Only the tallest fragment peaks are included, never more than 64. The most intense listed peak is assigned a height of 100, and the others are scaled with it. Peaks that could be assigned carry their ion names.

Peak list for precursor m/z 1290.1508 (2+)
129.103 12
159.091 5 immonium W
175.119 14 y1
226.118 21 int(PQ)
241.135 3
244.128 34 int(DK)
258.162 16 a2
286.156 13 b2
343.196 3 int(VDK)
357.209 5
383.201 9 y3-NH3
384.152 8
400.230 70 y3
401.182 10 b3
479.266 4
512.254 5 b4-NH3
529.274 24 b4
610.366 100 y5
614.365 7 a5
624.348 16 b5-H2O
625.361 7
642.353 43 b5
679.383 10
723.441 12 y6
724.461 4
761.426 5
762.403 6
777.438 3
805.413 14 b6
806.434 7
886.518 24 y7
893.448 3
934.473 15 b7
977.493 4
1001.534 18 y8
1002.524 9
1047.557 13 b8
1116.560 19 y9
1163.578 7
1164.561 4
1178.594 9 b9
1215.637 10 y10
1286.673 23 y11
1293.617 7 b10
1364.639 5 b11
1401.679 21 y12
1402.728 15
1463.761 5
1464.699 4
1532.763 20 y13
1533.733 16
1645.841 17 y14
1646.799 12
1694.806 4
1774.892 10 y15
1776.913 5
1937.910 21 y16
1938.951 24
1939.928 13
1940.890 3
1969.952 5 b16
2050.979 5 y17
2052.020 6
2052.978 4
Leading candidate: WVDKIYELMDAVDDYIPIPQR - almost certain, 99%
Modified residues: none; Elemental formula: C119H179N27O35S; Backbone bonds with an ion: 17 of 20; Observed mass: 2578.287 Da

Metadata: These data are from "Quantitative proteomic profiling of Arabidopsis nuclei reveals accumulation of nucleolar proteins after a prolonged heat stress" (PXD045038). The sample was obtained from Arabidopsis thaliana. Sample details: strain: Col-0; material: seedling nuclei; time: 15-day-old seedlings; medium: MS medium with 1% sucrose; extract: nuclear protein extract. Protease for the digest: trypsin. The data come from Q Exactive Plus.